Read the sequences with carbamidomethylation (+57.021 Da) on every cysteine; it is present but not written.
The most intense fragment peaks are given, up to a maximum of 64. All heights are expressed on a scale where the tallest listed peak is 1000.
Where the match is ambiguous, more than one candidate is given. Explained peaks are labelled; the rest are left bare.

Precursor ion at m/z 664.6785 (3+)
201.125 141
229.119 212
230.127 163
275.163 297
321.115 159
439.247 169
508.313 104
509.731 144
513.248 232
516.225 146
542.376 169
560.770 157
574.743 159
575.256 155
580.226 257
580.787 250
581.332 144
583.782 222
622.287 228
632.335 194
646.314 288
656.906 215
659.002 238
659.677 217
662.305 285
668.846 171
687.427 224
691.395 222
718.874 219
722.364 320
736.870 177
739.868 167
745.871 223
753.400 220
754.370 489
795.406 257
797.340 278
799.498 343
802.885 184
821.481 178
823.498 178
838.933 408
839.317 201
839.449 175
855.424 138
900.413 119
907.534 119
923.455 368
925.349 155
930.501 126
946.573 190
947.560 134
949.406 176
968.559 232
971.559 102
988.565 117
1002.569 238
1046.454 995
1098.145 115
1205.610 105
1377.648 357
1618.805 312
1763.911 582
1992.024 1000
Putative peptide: no peptide assigned
Precursor neutral mass: 1991.014 Da

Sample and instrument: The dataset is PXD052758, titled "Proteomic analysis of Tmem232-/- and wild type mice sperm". Source species: Mus musculus. For digestion, trypsin was used. Spectra were acquired on timsTOF Pro. Peaks come from MaxQuant's processed lists, in which most multiply charged fragments are given as 1+.